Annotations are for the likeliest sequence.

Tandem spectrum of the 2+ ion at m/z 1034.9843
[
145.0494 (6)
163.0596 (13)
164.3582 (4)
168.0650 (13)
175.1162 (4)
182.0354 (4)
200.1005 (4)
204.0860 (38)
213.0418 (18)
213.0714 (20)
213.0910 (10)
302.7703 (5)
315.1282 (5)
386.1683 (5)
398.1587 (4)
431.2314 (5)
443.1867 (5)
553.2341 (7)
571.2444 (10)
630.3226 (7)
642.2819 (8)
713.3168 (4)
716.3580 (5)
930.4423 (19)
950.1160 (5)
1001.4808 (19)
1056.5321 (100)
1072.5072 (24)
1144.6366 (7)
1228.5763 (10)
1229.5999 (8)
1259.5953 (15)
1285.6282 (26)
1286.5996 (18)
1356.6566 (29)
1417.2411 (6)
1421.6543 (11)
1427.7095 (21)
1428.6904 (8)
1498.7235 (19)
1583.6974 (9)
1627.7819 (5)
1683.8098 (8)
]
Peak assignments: y1 175.1162; int. AQ 200.1005; b4 315.1282; b5 386.1683; y4 431.2314; b6 443.1867; b8-H2O 553.2341; b8 571.2444; y6 630.3226; b9 642.2819; b10 713.3168; y10 930.4423; y11 1001.4808; y12 1072.5072; y15 1285.6282; y16 1356.6566; b20-H2O 1421.6543; y17 1427.7095; y18 1498.7235; y21 1683.8098
Matches:
1. DAGAAGGAAAAGGVAAGGGEAQGQAR | 99%
Formula: C81H133N31O33
Cleavages seen: 13 of 25
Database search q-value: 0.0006
Protein: CRM domain-containing protein (CHLRE_14g630301v5, A0A2K3CYN2)
Protein's organism: Chlamydomonas reinhardtii

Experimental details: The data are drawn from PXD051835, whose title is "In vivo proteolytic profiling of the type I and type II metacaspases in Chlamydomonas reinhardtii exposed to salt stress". Sample source (organism): Chlamydomonas reinhardtii. Enzymatic digestion was performed using trypsin. The instrument was Q Exactive HF, and the fragmentation method was HCD.